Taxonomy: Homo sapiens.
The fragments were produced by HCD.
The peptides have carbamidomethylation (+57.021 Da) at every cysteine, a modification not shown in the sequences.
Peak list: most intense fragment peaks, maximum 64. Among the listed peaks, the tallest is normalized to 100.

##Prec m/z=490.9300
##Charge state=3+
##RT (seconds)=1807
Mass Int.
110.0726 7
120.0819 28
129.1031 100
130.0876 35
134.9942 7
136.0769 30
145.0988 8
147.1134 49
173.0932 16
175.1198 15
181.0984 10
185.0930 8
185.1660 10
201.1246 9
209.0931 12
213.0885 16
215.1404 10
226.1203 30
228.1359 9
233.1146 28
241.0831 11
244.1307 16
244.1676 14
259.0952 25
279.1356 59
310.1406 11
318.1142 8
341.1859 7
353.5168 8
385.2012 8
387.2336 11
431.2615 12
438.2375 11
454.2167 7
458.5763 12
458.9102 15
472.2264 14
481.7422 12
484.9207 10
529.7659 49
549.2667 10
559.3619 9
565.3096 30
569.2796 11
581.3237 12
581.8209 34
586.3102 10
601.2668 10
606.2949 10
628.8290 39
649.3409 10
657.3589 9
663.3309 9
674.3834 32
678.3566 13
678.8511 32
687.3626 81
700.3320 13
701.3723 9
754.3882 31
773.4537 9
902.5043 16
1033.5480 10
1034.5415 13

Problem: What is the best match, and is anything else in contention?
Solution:
1) PPDKMEVDKNGLK (prob. 0.99)

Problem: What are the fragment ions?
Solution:
  129.1031 y1-H2O
  130.0876 y1-NH3
  147.1134 y1
  310.1406 b3
  341.1859 internal-PDK
  387.2336 y7++
  431.2615 y4
  438.2375 b4
  458.5763 y12+++
  458.9102 y12+++ isotope
  472.2264 internal-PDKM
  484.9207 prec-H2O+++
  559.3619 y5
  569.2796 b5
  581.3237 y10++
  601.2668 internal-PDKME
  606.2949 b11++
  657.3589 y6-NH3
  674.3834 y6
  678.3566 y12-H2O++
  678.8511 y12-NH3++
  687.3626 y12++
  773.4537 y7
  902.5043 y8
  1033.5480 y9